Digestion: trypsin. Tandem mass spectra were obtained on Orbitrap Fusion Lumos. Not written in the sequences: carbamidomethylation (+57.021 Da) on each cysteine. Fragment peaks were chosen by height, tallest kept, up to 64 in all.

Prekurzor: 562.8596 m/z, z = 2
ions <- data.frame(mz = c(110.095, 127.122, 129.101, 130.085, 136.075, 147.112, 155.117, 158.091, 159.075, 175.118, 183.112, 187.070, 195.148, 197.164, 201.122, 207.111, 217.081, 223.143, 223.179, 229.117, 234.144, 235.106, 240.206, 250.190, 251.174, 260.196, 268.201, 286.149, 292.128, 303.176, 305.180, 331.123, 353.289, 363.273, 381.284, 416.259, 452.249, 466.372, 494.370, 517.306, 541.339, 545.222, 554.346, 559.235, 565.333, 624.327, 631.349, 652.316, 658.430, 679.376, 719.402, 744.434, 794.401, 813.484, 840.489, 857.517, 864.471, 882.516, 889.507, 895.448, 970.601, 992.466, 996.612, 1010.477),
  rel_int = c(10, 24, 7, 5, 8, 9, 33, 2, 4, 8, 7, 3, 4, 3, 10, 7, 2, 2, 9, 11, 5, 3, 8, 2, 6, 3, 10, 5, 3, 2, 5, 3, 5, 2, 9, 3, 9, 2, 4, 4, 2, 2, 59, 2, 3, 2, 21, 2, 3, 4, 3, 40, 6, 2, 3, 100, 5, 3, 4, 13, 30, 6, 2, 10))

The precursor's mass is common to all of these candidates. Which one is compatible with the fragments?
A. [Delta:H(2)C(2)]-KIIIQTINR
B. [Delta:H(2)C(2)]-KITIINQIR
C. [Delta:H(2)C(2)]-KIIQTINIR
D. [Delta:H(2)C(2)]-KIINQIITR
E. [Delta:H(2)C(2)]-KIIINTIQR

E, i.e. [Delta:H(2)C(2)]-KIIINTIQR. How many b and y ions does each candidate match? 9 for A, 6 for B, 7 for C, 7 for D and 12 for E.

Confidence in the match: 0.90
Annotated peaks: y1 (175.118), y2 (303.176), y3 (416.259), y4 (517.306), y5 (631.349), y6 (744.434), y7 (857.517), y8 (970.601), b1 (155.117), b2 (268.201), b3 (381.284), b4 (494.370), y1-NH3 (158.091), y2-NH3 (286.149), y7-NH3 (840.489), b2-H2O (250.190), b2-NH3 (251.174), b3-H2O (363.273), a1 (127.122), a2 (240.206), a3 (353.289), a4 (466.372), precursor-NH3(2+) (554.346)